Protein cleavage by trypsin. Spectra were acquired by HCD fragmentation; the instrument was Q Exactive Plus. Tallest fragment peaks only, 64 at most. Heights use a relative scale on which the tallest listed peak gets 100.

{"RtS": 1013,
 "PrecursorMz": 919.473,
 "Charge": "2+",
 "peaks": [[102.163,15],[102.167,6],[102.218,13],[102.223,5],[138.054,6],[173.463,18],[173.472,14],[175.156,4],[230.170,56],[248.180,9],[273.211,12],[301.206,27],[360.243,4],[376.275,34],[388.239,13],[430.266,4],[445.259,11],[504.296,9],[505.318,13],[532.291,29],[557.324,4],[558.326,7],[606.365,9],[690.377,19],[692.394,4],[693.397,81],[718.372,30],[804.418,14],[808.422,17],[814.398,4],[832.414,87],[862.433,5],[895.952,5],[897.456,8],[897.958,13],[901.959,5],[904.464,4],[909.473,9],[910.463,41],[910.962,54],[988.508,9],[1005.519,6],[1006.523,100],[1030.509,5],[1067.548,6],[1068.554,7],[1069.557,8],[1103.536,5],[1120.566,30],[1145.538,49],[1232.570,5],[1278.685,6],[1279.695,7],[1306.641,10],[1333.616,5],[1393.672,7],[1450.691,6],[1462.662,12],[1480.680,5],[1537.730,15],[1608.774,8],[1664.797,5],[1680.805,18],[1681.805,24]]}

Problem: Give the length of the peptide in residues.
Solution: Its length is 13 residues.

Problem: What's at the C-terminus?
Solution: K (lysine).

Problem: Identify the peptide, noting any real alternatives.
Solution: (+229.16)-ASGSWNPTDSTEK(+229.16) - high, 99%

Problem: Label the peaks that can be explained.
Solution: {"1006.52": "y7", "832.41": "b6", "693.40": "y4", "230.17": "intact tag", "910.96": "precursor-NH3^2", "1145.54": "b9", "910.46": "precursor-H2O^2", "376.28": "y1", "718.37": "b5", "1120.57": "y8", "532.29": "b4", "301.21": "b1", "690.38": "a5", "808.42": "y5", "1537.73": "y12", "804.42": "a6", "505.32": "y2", "388.24": "b2", "273.21": "a1", "1462.66": "b12", "445.26": "b3", "1306.64": "y9", "504.30": "a4", "606.37": "y3", "988.51": "y7-H2O", "909.47": "y6", "1393.67": "y10", "1450.69": "y11", "1333.62": "b11", "1103.54": "y8-NH3", "1030.51": "b8", "1232.57": "b10", "814.40": "b6-H2O", "360.24": "a2"}

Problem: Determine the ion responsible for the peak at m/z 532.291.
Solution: m/z 532.291 is due to b4, that is, the first 4 residues (ASGS), charge 1+.

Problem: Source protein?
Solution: Nucleoporin NUP120 (NUP120, G0S0E7, Chaetomium thermophilum), residues 443 to 455.

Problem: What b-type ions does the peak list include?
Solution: b1, b2, b3, b4, b5, b6, b8, b9, b10, b11 and b12.